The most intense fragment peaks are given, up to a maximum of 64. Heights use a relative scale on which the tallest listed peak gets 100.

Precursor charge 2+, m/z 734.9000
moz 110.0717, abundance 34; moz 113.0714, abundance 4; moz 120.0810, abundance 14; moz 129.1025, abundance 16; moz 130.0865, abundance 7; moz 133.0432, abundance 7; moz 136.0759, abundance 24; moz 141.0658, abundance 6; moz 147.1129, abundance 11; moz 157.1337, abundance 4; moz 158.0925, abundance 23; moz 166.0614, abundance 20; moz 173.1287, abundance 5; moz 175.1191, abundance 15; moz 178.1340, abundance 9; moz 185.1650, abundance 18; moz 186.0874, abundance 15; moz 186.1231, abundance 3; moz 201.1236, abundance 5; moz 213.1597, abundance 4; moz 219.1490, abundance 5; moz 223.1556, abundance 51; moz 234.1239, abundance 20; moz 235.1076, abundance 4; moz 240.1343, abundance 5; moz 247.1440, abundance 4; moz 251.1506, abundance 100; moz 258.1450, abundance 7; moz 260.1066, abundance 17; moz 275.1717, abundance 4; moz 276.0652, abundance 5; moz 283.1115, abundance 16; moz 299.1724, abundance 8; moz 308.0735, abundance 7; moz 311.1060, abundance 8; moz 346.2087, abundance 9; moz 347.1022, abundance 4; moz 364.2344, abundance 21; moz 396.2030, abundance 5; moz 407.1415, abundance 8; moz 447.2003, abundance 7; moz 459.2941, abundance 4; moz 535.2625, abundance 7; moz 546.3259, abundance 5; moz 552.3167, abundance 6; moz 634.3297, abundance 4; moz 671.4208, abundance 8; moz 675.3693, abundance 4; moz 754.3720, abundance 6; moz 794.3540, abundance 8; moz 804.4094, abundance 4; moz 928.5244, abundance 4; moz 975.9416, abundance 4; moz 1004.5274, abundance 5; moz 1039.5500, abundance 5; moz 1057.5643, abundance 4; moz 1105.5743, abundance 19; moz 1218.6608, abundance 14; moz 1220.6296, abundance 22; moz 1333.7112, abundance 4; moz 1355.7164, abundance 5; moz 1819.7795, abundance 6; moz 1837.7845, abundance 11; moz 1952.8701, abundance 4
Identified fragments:
- 147.11: y1 +K
- 275.17: y2 +Q
- 346.21: y3 +A
- 459.29: y4 +L
- 546.33: y5 +S
- 675.37: y6 +E
- 804.41: y7 +E
- 1004.53: y9 +SL
- 1105.57: y10 +T
- 1218.66: y11 +I
- 1355.72: y12 +H
- 251.15: b2 +LH
- 364.23: b3 +I
- 552.32: b5 +TS
- 129.10: y1-18
- 130.09: y1-17
- 258.15: y2-17
- 223.16: a2
- 173.13: internal-SL-28
- 201.12: internal-SL
- 110.07: immonium H
Potential peptides:
1. LHITSLEESLAQK (0.90)
Calculated mass: 1467.7933 Da
Error: -5.3 ppm
Matched intensity: 47%
Bonds covered: 12 of 12
Termini: one end was not made by the enzyme
Order not fixed by the main ion series: none

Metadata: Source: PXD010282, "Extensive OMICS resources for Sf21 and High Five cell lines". The study covers Spodoptera frugiperda and Trichoplusia ni. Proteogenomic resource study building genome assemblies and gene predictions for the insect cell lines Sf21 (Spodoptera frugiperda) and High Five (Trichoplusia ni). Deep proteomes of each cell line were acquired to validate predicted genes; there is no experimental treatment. The sample: strain: Sf21; material: cells; extract: tryptic peptides, high pH reversed-phase prefractionated; method: MaxQuant Andromeda peak list, HCD FTMS. Digestion: trypsin. Peaks come from MaxQuant's processed lists, in which most multiply charged fragments are given as 1+.